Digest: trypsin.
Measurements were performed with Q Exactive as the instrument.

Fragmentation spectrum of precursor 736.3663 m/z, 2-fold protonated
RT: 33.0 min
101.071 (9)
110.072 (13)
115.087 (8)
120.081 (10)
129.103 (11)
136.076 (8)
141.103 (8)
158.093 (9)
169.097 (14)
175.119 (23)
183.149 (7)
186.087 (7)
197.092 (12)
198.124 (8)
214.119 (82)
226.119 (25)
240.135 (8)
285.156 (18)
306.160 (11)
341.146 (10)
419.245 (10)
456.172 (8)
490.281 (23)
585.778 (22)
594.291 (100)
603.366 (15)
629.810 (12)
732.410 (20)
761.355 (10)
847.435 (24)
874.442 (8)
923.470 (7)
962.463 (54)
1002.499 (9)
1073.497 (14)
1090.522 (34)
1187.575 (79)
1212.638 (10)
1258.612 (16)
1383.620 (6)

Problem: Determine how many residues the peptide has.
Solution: 13 residues.

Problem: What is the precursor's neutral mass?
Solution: 1470.718 Da, the result of (m/z minus 1.00728) times 2.

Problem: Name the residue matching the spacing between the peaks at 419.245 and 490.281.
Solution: Subtraction gives 71.036, which matches the residue mass of alanine (A) (71.037).

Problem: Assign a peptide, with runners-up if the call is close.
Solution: VNAPQDDEIALMR
Est. probability: 0.99
Close rivals: none in contention

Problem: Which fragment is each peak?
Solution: 175.119 = y1; 306.160 = y2; 419.245 = y3; 490.281 = y4; 603.366 = y5; 732.410 = y6; 847.435 = y7; 962.463 = y8; 1090.522 = y9; 1187.575 = y10; 594.291 = y10^2; 1258.612 = y11; 629.810 = y11^2; 214.119 = b2; 285.156 = b3; 158.093 = y1-NH3; 1073.497 = y9-NH3; 585.778 = y10-NH3^2; 197.092 = b2-NH3; 141.103 = internal-AP-CO; 169.097 = internal-AP; 186.087 = internal-NA; 198.124 = internal-PQ-CO; 226.119 = internal-PQ; 341.146 = internal-PQD; 456.172 = internal-PQDD; 101.071 = immonium Q

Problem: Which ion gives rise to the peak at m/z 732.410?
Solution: m/z 732.410 = y6; the last 6 residues (EIALMR), charge 1+.

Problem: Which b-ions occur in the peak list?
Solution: b2 and b3.